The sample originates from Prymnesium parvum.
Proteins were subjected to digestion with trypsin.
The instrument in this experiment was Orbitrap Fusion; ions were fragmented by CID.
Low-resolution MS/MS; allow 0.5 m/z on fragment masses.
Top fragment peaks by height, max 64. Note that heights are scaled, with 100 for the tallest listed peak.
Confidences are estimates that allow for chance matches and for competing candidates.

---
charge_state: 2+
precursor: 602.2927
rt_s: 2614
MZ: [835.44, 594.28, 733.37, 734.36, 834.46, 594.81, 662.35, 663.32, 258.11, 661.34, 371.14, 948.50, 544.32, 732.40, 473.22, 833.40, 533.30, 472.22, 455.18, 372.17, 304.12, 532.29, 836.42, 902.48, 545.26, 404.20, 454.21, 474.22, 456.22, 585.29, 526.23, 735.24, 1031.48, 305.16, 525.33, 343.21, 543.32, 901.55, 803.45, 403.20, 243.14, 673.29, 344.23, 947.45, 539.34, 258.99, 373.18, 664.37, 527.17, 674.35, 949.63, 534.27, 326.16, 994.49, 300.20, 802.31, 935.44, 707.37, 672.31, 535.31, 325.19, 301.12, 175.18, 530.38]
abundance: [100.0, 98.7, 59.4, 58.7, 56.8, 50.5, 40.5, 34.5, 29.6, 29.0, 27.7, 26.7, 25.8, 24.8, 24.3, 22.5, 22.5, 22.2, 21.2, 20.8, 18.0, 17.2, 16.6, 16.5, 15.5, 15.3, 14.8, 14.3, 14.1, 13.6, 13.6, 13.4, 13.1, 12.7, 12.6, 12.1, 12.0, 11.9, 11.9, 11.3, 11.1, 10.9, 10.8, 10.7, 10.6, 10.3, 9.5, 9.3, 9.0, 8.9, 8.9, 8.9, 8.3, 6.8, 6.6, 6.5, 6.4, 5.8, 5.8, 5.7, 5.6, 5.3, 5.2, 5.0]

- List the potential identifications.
  AGELTAEEVER
Assignment confidence: 99%
Could also be: n/a

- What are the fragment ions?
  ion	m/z
p-NH3^2	594.28
b3	258.11
y5	661.34
b4	371.14
y6	732.40
y7	833.40
b5	472.22
y2	304.12
y4	532.29
b5-H2O	454.21
b6-H2O	525.33
a4	343.21
b6	543.32
y3	403.20
b7	672.31
y1	175.18